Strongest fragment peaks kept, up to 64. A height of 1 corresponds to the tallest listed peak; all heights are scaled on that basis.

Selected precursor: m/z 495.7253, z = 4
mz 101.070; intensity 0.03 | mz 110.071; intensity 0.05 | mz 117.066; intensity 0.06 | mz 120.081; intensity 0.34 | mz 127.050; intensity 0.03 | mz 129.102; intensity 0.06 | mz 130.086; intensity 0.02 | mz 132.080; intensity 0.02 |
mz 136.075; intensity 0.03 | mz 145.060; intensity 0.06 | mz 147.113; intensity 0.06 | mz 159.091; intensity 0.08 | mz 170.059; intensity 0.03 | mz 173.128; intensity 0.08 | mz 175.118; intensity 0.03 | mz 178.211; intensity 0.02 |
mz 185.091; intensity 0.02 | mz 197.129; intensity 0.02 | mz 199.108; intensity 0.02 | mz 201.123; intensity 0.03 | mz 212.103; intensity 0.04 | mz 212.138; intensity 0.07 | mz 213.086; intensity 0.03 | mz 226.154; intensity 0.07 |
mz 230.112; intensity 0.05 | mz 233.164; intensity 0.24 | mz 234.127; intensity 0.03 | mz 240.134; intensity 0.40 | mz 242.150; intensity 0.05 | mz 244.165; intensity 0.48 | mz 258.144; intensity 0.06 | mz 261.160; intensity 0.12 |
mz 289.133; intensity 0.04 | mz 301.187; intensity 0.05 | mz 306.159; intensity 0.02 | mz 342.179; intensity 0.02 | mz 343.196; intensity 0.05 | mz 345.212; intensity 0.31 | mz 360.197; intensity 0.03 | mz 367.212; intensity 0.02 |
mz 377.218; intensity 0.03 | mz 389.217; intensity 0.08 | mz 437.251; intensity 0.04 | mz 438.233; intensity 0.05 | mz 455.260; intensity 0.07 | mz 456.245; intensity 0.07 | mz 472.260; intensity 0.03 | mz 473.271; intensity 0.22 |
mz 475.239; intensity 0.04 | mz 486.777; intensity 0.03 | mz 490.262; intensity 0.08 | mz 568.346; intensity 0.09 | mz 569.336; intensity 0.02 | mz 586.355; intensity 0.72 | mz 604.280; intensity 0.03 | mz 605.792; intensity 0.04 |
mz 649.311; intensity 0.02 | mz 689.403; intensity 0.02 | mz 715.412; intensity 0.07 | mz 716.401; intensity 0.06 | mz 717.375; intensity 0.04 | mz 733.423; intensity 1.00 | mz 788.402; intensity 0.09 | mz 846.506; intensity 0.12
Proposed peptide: WFFDSSGGNGHALEHYR (high, 90%)
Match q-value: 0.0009
What each peak is:
imm(H): 110.07
imm(F): 120.08
imm(Y): 136.08
imm(W): 159.09
y(1): 175.12
a(2): 306.16
y(3): 475.24
y(4): 604.28
y(11)++: 605.79
y(12)++: 649.31
y(5): 717.38
y(6): 788.40

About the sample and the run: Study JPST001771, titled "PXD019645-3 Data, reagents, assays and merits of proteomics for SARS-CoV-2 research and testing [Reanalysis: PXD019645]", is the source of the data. Cell lysates digested, peptides fractionated into many fractions (possibly stable isotope labelled), analysed by LC-MS/MS on an Orbitrap Fusion Lumos; reanalysed with MaxQuant. Sample details: material: cells. Enzyme used for proteolysis: trypsin. Data were collected on Orbitrap Fusion Lumos.